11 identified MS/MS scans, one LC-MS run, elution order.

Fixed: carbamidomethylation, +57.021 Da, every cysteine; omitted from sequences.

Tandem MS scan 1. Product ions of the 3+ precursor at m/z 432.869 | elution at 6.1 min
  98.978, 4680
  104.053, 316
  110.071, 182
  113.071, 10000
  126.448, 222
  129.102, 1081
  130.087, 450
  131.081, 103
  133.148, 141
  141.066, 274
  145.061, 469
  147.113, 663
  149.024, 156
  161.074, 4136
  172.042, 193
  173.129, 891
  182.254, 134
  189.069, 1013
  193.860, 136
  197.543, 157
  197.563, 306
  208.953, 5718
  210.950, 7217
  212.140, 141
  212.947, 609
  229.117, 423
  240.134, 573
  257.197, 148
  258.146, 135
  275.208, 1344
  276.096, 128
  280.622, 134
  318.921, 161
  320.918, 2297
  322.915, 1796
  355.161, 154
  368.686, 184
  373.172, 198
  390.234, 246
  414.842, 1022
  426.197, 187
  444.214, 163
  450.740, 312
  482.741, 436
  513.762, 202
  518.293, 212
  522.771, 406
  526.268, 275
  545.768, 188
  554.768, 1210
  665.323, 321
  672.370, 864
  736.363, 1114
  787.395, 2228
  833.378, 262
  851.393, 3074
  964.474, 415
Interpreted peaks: 161.074 -> a2, 851.393 -> y7, 787.395 -> y7-CH4SO, 275.208 -> y2, 554.768 -> y10(2+), 736.363 -> y6, 129.102 -> y1-H2O, 189.069 -> b2, 672.370 -> y6-CH4SO, 147.113 -> y1, 240.134 -> internal GSI-H2O, 130.087 -> y1-NH3, 482.741 -> y8(2+), 964.474 -> y8, 522.771 -> y10-CH4SO(2+), 665.323 -> y5, 104.053 -> M immonium, 450.740 -> y8-CH4SO(2+), 833.378 -> y7-H2O, 390.234 -> y3, 518.293 -> y4, 373.172 -> internal GSID, 545.768 -> y10-H2O(2+), 426.197 -> y7(2+), 368.686 -> y6(2+), 257.197 -> y2-H2O, 258.146 -> internal GSI
Plausible peptides:
  GMGSIDAM[Oxidation]QDKK, probability 99%
Elemental formula: C51H89N15O20S2
Calculated mass: 1295.5850 Da
Matched intensity: 36%
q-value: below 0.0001
Observed mass: 1295.585 Da
Residues whose order the peaks leave open: G1-M2, G3-S4

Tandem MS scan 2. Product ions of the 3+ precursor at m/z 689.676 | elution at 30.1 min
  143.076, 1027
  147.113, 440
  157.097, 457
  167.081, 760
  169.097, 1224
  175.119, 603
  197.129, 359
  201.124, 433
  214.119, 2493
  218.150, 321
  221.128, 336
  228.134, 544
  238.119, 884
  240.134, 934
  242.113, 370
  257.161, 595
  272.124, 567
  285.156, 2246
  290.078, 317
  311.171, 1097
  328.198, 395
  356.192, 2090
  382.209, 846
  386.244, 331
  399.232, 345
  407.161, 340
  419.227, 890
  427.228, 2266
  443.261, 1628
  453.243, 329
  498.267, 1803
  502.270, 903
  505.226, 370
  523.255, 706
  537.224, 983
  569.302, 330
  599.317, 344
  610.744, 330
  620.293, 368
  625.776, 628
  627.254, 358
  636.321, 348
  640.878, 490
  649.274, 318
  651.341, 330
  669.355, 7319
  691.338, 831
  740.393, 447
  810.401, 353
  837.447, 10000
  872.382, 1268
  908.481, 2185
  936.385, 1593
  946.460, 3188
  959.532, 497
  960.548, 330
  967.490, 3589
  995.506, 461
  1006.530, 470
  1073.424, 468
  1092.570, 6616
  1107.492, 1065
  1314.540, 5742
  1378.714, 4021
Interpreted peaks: 837.447 -> y9, 669.355 -> y7, 1092.570 -> y12, 214.119 -> b3, 427.228 -> b6, 285.156 -> b4, 908.481 -> y10, 356.192 -> b5, 498.267 -> b7, 443.261 -> y5, 169.097 -> internal AP, 240.134 -> internal APA, 419.227 -> y9(2+), 257.161 -> a4, 995.506 -> y11, 740.393 -> y8, 147.113 -> y1, 201.124 -> y2-NH3, 328.198 -> a5, 810.401 -> b11-H2O, 399.232 -> a6, 407.161 -> internal TTGM[Oxidation], 386.244 -> y4, 651.341 -> y7-H2O, 569.302 -> b8, 218.150 -> y2
Plausible peptides:
  AAAAAAAATTGM[Oxidation]PSAPAPEGPAAK, probability 99%
Elemental formula: C87H143N25O31S
Calculated mass: 2066.0103 Da
Matched intensity: 55%
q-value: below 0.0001
Observed mass: 2066.006 Da
Residues whose order the peaks leave open: T9-M12, P18-E19, P21-A22

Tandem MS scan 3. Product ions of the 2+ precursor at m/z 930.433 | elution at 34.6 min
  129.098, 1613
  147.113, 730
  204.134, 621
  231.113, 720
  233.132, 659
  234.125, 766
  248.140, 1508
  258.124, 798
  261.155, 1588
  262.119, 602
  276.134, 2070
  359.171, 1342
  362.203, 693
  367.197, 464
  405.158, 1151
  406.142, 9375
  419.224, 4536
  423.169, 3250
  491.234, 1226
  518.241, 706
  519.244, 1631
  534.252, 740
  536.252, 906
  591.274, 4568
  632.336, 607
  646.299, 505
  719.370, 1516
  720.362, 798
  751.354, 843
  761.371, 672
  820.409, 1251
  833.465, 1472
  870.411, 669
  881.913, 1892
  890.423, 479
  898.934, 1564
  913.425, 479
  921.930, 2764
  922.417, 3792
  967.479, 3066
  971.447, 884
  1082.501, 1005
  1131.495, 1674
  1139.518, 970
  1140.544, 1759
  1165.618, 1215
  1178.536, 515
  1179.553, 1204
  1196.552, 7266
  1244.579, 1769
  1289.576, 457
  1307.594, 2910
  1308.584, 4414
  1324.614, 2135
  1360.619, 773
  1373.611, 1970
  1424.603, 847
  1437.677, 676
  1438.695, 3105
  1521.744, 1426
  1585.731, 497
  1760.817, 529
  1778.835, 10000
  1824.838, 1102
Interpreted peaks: 406.142 -> b3-NH3, 1196.552 -> y13, 591.274 -> y7, 419.224 -> y5, 1308.584 -> b12-H2O, 423.169 -> b3, 967.479 -> y10, 1307.594 -> y14-NH3, 921.930 -> parent-NH3(2+), 1324.614 -> y14, 276.134 -> b2, 261.155 -> y3, 719.370 -> y8, 248.140 -> a2, 359.171 -> b3-CH4SO, 820.409 -> y9, 405.158 -> b3-H2O, 1082.501 -> y11, 1139.518 -> y12, 536.252 -> b4, 1424.603 -> b13-NH3, 258.124 -> b2-H2O, 534.252 -> y6, 147.113 -> y1, 518.241 -> b4-H2O, 362.203 -> y4, 1437.677 -> y15, 204.134 -> y2, 1178.536 -> y13-H2O, 646.299 -> b5-H2O
Plausible peptides:
  QFM[Oxidation]IQGGDFTKGDGTGGK, probability 99%
Elemental formula: C79H122N22O28S
Calculated mass: 1858.8520 Da
Matched intensity: 57%
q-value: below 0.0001
Observed mass: 1858.851 Da
Residues whose order the peaks leave open: Q1-F2

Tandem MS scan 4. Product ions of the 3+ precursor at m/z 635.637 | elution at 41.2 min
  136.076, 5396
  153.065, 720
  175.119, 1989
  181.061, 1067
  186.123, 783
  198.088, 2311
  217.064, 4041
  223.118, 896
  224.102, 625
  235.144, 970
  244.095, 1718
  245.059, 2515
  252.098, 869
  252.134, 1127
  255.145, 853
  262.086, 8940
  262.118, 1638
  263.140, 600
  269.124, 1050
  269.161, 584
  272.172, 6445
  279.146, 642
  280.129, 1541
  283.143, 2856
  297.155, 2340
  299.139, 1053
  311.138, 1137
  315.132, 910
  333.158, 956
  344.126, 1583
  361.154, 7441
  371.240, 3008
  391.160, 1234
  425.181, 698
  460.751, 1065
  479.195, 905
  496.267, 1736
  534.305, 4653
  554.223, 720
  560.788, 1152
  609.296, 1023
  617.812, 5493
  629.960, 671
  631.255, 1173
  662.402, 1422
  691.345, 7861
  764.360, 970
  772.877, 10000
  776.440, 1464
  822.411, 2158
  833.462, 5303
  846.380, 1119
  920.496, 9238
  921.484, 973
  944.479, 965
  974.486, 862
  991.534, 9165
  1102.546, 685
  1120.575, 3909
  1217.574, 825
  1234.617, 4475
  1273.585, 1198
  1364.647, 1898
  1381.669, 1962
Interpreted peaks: 772.877 -> y13(2+), 920.496 -> y8, 991.534 -> y9, 262.086 -> b2, 691.345 -> y12(2+), 361.154 -> b3, 272.172 -> y2, 617.812 -> y11(2+), 136.076 -> Y immonium, 833.462 -> y7, 534.305 -> y4, 1234.617 -> y11, 1120.575 -> y10, 371.240 -> y3, 283.143 -> internal YF-CO, 245.059 -> b2-NH3, 297.155 -> b3-CH4SO, 198.088 -> b2-CH4SO, 822.411 -> y14(2+), 175.119 -> y1, 1364.647 -> y12-NH3, 496.267 -> y9(2+), 244.095 -> internal NE, 262.118 -> internal FN, 344.126 -> b3-NH3, 776.440 -> y6, 662.402 -> y5, 391.160 -> internal FNE, 560.788 -> y10(2+), 311.138 -> internal YF, 460.751 -> y8(2+), 609.296 -> y11-NH3(2+), 235.144 -> internal VY-CO, 764.360 -> y13-NH3(2+), 333.158 -> a3, 315.132 -> internal NEA, 255.145 -> y2-NH3, 186.123 -> y3(2+), 554.223 -> internal YFNE, 425.181 -> internal YFN, 629.960 -> parent-NH3(3+), 263.140 -> internal VY
Plausible peptides:
  M[Oxidation]NVYFNEASGNKYVPR, probability 99%
Elemental formula: C84H125N23O26S
Calculated mass: 1903.8887 Da
Matched intensity: 84%
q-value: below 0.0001
Observed mass: 1903.889 Da
Residues whose order the peaks leave open: M1-N2

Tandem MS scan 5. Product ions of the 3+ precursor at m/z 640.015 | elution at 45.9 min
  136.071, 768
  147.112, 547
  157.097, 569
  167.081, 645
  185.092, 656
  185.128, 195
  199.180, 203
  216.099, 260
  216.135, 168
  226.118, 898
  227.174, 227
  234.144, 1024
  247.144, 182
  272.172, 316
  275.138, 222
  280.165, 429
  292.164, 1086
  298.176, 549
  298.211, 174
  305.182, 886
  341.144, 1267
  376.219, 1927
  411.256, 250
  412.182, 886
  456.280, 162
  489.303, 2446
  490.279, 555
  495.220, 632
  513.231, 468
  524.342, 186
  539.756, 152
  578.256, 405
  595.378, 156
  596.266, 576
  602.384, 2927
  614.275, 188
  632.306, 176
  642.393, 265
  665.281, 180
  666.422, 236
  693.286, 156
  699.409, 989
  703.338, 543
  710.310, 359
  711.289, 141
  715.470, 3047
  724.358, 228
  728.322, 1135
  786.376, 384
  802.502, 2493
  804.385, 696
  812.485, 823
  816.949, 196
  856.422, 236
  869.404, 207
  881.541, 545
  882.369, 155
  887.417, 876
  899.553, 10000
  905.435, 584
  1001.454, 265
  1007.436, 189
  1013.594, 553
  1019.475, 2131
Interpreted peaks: 899.553 -> y9, 715.470 -> y7, 602.384 -> y6, 802.502 -> y8, 489.303 -> y5, 1019.475 -> b9, 376.219 -> y4, 341.144 -> internal PQD, 292.164 -> b2, 234.144 -> y2, 226.118 -> internal PQ, 412.182 -> internal PQDA, 305.182 -> y3, 887.417 -> b8-H2O, 804.385 -> b7, 185.092 -> internal PS, 167.081 -> internal PS-H2O, 905.435 -> b8, 157.097 -> internal PS-CO, 1013.594 -> y10, 298.176 -> internal PSL, 147.112 -> y1, 881.541 -> y9-H2O, 703.338 -> b6, 513.231 -> internal PQDAT, 280.165 -> internal PSL-H2O, 786.376 -> b7-H2O, 1001.454 -> b9-H2O, 216.099 -> internal TN, 227.174 -> internal LI, 275.138 -> b2-NH3, 199.180 -> internal LI-CO, 185.128 -> internal LA, 614.275 -> internal PQDATT, 524.342 -> internal PSLIL, 632.306 -> b5, 298.211 -> internal ILA, 216.135 -> y2-H2O, 595.378 -> internal PSLILA
Plausible peptides:
  YKPQDATTNPSLILAASK, probability 99%
Elemental formula: C85H140N22O28
Calculated mass: 1917.0207 Da
Matched intensity: 81%
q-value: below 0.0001
Observed mass: 1917.023 Da
Residues whose order the peaks leave open: Y1-K2, P3-D5

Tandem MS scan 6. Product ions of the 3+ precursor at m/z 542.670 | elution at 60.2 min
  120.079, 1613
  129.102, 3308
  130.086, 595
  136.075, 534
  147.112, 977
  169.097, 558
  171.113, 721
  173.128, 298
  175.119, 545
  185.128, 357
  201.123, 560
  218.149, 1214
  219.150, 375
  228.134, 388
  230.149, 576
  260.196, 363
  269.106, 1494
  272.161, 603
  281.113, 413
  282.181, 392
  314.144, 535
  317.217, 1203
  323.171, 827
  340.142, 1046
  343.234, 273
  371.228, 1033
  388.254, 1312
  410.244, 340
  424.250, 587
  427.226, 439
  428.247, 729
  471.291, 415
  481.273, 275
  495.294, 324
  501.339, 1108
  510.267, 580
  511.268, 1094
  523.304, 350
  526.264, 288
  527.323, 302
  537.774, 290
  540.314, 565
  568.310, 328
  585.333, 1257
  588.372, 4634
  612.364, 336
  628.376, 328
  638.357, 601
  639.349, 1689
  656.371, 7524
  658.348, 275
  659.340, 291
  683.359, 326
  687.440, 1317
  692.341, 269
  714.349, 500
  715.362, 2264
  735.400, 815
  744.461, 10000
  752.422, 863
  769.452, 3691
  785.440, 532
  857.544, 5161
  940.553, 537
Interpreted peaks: 744.461 -> y8, 656.371 -> b7, 857.544 -> y9, 588.372 -> y6, 769.452 -> b8, 129.102 -> y1-H2O, 639.349 -> b7-NH3, 687.440 -> y7, 388.254 -> y4, 585.333 -> b6, 218.149 -> y2, 317.217 -> y3, 501.339 -> y5, 371.228 -> y4-NH3, 147.112 -> y1, 752.422 -> b8-NH3, 171.113 -> internal LG, 272.161 -> internal SLA, 638.357 -> b7-H2O, 130.086 -> y1-NH3, 230.149 -> b2, 201.123 -> y2-NH3, 314.144 -> internal GANA, 471.291 -> b5, 185.128 -> internal AI, 628.376 -> a7, 568.310 -> b6-NH3, 343.234 -> b3
Plausible peptides:
  TKLGANAILGVSLAVAK, probability 99%
Elemental formula: C73H132N20O21
Calculated mass: 1624.9876 Da
Matched intensity: 71%
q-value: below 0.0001
Observed mass: 1624.988 Da
Residues whose order the peaks leave open: T1-K2, G4-A5

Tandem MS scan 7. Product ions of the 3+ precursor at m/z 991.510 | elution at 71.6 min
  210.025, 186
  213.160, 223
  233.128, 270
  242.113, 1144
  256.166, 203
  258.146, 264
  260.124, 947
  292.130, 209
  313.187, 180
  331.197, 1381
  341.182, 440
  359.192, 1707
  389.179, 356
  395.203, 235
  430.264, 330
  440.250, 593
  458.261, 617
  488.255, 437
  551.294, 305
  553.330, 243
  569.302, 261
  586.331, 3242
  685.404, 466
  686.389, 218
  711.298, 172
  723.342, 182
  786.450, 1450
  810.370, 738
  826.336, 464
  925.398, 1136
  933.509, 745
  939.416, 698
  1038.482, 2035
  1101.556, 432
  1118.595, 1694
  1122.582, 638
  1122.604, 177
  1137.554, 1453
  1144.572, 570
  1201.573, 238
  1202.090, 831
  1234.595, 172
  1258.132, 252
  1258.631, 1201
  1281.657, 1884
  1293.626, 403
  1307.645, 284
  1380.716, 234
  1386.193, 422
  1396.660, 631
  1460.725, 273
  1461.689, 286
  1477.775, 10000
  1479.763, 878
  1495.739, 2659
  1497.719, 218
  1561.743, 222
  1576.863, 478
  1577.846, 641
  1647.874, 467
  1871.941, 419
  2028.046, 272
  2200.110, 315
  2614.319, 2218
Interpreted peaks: 1477.775 -> y13, 586.331 -> y5, 1495.739 -> b16, 2614.319 -> y25, 1281.657 -> y11, 359.192 -> b4, 1118.595 -> y10, 786.450 -> y7, 331.197 -> a4, 242.113 -> b3-H2O, 260.124 -> b3, 933.509 -> y8, 1396.660 -> b15, 458.261 -> b5, 440.250 -> b5-H2O, 1144.572 -> b23(2+), 1576.863 -> y14, 1647.874 -> y15, 685.404 -> y6, 341.182 -> b4-H2O, 1101.556 -> b12, 1871.941 -> y17, 430.264 -> a5, 2200.110 -> y21, 551.294 -> y10-NH3(2+), 1307.645 -> y25(2+), 1460.725 -> y13-NH3, 2028.046 -> y19, 258.146 -> internal TGV, 569.302 -> y5-NH3, 1258.132 -> y24(2+), 553.330 -> b6-H2O, 1201.573 -> y23(2+), 395.203 -> internal VSHA, 1380.716 -> y12, 213.160 -> internal VL, 292.130 -> internal YQ, 256.166 -> internal GVV
Plausible peptides:
  TTGVVLDSGDGVSHAVPVYQGFTVPNSIR, probability 99%
Elemental formula: C131H206N36O43
Calculated mass: 2971.5039 Da
Matched intensity: 72%
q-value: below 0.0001
Observed mass: 2971.508 Da
Residues whose order the peaks leave open: T1-G3, D7-S8, G9-D10, G11-V12, S13-H14, Q20-G21, P25-R29

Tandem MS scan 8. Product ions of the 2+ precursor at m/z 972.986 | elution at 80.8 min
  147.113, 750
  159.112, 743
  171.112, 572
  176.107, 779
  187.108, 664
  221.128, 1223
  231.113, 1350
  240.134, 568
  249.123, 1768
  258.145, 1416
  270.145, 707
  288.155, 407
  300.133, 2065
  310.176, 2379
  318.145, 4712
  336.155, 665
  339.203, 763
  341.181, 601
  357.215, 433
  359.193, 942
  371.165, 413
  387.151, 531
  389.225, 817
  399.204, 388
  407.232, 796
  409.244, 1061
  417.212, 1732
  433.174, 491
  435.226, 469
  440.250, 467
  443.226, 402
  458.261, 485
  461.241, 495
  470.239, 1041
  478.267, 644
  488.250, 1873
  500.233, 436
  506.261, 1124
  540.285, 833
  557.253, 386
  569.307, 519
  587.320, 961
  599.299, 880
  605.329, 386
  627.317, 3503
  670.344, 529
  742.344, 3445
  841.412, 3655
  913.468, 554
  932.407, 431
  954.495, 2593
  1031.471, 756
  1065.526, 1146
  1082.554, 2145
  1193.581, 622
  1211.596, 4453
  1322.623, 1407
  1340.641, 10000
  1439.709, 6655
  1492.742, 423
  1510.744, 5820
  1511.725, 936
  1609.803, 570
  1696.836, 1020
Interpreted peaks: 1340.641 -> y11, 1439.709 -> y12, 1510.744 -> y13, 318.145 -> b3-H2O, 1211.596 -> y10, 841.412 -> y7, 627.317 -> y5, 742.344 -> y6, 954.495 -> y8, 310.176 -> y2, 1082.554 -> y9, 488.250 -> b5-H2O, 249.123 -> b2, 417.212 -> b4-H2O, 258.145 -> internal SVA, 1322.623 -> y11-H2O, 231.113 -> b2-H2O, 221.128 -> a2, 1065.526 -> y9-NH3, 506.261 -> b5, 409.244 -> y3, 1696.836 -> y15, 587.320 -> b6-H2O, 359.193 -> internal TSVA, 540.285 -> y4, 147.113 -> y1, 159.112 -> internal SV-CO, 270.145 -> internal TSV-H2O, 336.155 -> b3, 187.108 -> internal SV, 478.267 -> a5, 1193.581 -> y10-H2O, 171.112 -> internal VA, 1609.803 -> y14, 240.134 -> internal SVA-H2O, 387.151 -> internal EEQ, 433.174 -> internal VDSM, 435.226 -> b4, 500.233 -> internal EEQI, 357.215 -> internal SVAV, 1492.742 -> y13-H2O, 288.155 -> internal TSV, 605.329 -> b6
Plausible peptides:
  FTSVAVEEQIVDSMVYK, probability 99%
Elemental formula: C87H137N19O29S
Calculated mass: 1943.9550 Da
Matched intensity: 84%
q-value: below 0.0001
Observed mass: 1943.957 Da
Residues whose order the peaks leave open: F1-T2

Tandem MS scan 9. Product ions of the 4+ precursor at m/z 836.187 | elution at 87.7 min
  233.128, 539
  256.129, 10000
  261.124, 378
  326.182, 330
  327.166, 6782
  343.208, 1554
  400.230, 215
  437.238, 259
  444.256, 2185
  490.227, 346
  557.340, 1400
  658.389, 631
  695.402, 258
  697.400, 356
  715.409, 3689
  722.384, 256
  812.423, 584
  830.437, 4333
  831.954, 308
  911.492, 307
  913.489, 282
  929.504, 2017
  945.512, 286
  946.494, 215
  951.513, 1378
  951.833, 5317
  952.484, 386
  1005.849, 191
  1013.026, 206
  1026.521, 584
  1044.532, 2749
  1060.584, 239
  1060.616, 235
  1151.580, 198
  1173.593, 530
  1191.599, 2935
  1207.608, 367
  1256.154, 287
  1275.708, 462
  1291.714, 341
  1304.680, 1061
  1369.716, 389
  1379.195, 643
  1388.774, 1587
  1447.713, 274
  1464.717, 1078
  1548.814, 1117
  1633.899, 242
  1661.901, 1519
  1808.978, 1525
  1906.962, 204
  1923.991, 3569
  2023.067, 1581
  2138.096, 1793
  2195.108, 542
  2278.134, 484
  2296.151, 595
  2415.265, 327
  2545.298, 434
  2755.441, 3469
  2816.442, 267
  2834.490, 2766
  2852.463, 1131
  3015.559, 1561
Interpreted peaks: 256.129 -> b3, 327.166 -> b4, 830.437 -> y8, 715.409 -> y7, 2755.441 -> y24, 1191.599 -> y11, 2834.490 -> y25-H2O, 1044.532 -> y10, 444.256 -> y4, 929.504 -> y9, 3015.559 -> y26, 343.208 -> y3, 557.340 -> y5, 1464.717 -> y13, 1304.680 -> y12, 658.389 -> y6, 812.423 -> y8-H2O, 1026.521 -> y10-H2O, 233.128 -> internal YP-CO, 1173.593 -> y11-H2O, 2545.298 -> y22, 1369.716 -> y24-NH3(2+), 952.484 -> y17-NH3(2+), 261.124 -> internal YP, 697.400 -> y7-H2O, 490.227 -> b5, 326.182 -> y3-NH3, 911.492 -> y9-H2O, 437.238 -> internal PPLE, 722.384 -> internal PPLEER, 1005.849 -> y26(3+)
Plausible peptides:
  [Acetyl]-AAAAYPPLEERPLKNTICLFDVDGTLTPAR, probability 99%
Elemental formula: C149H237N39O46S
Calculated mass: 3340.7126 Da
Matched intensity: 66%
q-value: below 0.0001
Observed mass: 3340.719 Da
Residues whose order the peaks leave open: A1-A3, P7-L8, E9-I17, P28-R30

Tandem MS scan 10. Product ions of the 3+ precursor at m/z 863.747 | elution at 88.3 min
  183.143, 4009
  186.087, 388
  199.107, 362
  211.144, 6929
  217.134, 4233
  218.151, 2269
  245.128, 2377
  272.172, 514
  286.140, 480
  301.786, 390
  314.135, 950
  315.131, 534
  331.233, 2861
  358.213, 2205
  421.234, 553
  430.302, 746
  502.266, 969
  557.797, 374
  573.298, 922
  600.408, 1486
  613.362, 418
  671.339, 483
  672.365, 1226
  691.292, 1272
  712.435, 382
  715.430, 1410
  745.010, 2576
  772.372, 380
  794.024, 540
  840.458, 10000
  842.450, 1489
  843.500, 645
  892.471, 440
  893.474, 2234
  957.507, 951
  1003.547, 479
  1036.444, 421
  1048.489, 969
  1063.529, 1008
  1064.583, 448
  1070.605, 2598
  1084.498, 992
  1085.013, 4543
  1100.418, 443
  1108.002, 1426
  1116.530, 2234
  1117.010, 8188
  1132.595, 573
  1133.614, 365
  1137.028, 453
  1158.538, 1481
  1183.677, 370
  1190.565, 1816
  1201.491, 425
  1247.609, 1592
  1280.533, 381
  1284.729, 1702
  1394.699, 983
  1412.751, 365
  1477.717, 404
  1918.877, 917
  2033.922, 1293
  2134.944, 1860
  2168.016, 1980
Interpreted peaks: 211.144 -> b2, 331.233 -> y3, 218.151 -> y2, 1116.530 -> y19(2+), 358.213 -> b3, 2168.016 -> y19-CH4SO, 2134.944 -> y18, 1247.609 -> y11, 600.408 -> y6, 1108.002 -> y19-NH3(2+), 715.430 -> y7, 2033.922 -> y17, 691.292 -> internal PTDTFE, 1394.699 -> y12, 1048.489 -> b9, 314.135 -> internal PTD, 1918.877 -> y16, 430.302 -> y4, 1132.595 -> y10, 671.339 -> b6, 286.140 -> internal DGL, 1003.547 -> y9, 557.797 -> y10-H2O(2+)
Plausible peptides:
  LPFPTDTFEM[Oxidation]FDECKDGLVLAK, probability 99%
Elemental formula: C117H177N25O37S2
Calculated mass: 2588.2179 Da
Matched intensity: 36%
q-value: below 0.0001
Observed mass: 2588.219 Da
Residues whose order the peaks leave open: L1-P2, T7-E9, C14-K15, G17-L18, A21-K22

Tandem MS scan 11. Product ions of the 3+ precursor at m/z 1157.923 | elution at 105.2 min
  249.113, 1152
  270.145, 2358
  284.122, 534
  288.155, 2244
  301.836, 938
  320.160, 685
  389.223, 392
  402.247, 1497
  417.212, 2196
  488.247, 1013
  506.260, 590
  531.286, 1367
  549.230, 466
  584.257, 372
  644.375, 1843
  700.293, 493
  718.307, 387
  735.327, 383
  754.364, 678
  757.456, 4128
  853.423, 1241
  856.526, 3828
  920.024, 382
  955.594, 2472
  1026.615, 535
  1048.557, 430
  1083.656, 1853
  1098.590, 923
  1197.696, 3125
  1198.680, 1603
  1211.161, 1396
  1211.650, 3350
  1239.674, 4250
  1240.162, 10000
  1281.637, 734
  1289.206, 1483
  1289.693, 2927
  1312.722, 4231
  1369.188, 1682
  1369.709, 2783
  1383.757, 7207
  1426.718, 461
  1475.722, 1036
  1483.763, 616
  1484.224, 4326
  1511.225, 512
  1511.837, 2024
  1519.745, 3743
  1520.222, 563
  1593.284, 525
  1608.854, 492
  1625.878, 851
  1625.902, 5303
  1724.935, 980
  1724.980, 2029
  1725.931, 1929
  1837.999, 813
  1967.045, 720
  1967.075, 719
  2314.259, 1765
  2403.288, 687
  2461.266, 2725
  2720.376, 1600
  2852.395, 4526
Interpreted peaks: 1383.757 -> y13, 1625.902 -> y15, 2852.395 -> y26, 1239.674 -> y23(2+), 1312.722 -> y12, 757.456 -> y6, 856.526 -> y7, 1197.696 -> y11, 2461.266 -> y23-NH3, 955.594 -> y8, 270.145 -> b3-H2O, 288.155 -> b3, 417.212 -> b4-H2O, 1724.980 -> y16, 1511.837 -> y14, 1083.656 -> y10, 644.375 -> y5, 1369.188 -> y25(2+), 2720.376 -> y25-NH3, 402.247 -> y3, 1289.206 -> y24(2+), 1211.161 -> y22(2+), 531.286 -> y4, 488.247 -> b5-H2O, 1967.075 -> y18, 2403.288 -> y22-H2O, 320.160 -> internal TFA, 1483.763 -> y27(2+), 506.260 -> b5, 1026.615 -> y9, 284.122 -> internal GPE, 1608.854 -> y15-NH3, 1426.718 -> y26(2+), 1048.557 -> y19(2+), 718.307 -> b7-NH3, 735.327 -> b7, 584.257 -> internal PEVEE
Plausible peptides:
  SVTFANDCVGPEVEEIVNKADNGAVVLLENLR, probability 99%
Elemental formula: C149H243N41O52S
Calculated mass: 3470.7351 Da
Matched intensity: 62%
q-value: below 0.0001
Observed mass: 3470.747 Da
Residues whose order the peaks leave open: S1-T3, F4-A5, P11-V13, E15-I16, N30-R32

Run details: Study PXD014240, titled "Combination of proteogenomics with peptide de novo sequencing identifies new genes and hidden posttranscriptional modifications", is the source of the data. The biological source of the sample is Sordaria macrospora. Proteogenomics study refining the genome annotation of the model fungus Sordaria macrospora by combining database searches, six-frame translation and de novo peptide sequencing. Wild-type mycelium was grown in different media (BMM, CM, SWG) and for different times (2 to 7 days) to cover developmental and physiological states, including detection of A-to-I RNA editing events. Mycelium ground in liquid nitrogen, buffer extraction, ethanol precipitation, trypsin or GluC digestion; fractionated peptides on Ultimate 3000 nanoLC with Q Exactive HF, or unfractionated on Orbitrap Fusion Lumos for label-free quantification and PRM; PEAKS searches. Experimental condition: strain: R19027 (wild type); genotype: wild type; genome: PRJNA391581; material: mycelium; time: 7 days; medium: BMM liquid medium; method: trypsin digestion, pH 8. Digested with trypsin.